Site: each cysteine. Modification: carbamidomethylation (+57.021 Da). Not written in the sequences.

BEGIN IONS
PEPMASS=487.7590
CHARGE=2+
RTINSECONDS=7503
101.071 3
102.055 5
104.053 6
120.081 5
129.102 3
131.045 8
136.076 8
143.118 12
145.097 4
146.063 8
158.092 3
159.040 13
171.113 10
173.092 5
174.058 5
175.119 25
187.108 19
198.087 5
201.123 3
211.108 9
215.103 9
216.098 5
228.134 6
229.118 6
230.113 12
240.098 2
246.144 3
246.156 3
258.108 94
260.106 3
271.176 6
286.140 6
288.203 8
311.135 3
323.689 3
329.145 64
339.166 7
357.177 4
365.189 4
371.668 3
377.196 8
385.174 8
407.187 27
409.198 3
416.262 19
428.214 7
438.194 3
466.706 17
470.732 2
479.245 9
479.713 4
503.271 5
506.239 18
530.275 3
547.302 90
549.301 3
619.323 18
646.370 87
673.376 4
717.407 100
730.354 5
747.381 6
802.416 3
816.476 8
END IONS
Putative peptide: (+43.01)-DVAVMQLR
Certainty: very high, 99%
Modifications: carbamylation on the N-terminus; Molecular formula: C40H71N13O13S; Theoretical neutral mass: 973.5015 Da; Intensity explained: 69%; From protein: Coatomer subunit alpha (COPA, P53621); Location: 351-358; Protein's organism: Homo sapiens; Neutral mass: 973.503 Da; Residues whose order the peaks leave open: none
Fragment assignments:
y1	175.12
y2	288.20
y3	416.26
y4	547.30
y5	646.37
y5²⁺	323.69
y6	717.41
y7	816.48
b1	159.04
b2	258.11
b3	329.15
b4	428.21
y1-NH3	158.09
y2-NH3	271.18
y4-NH3	530.28
b2-H2O	240.10
b3-H2O	311.14
a1	131.05
a2	230.11
prec-NH3²⁺	479.25
internal VA-CO	143.12
internal VA	171.11
internal MQ	260.11
imm Q	101.07
imm M	104.05

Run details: The material is from Homo sapiens. Experimental condition: material: cells; strain: 143B.TK- and its rho0 derivative (mixed); method: SILAC labelling, Q Exactive; silac mix: rho0 cells versus parental 143B.TK- cells. The proteins were cleaved with trypsin. Ions fragmented via HCD.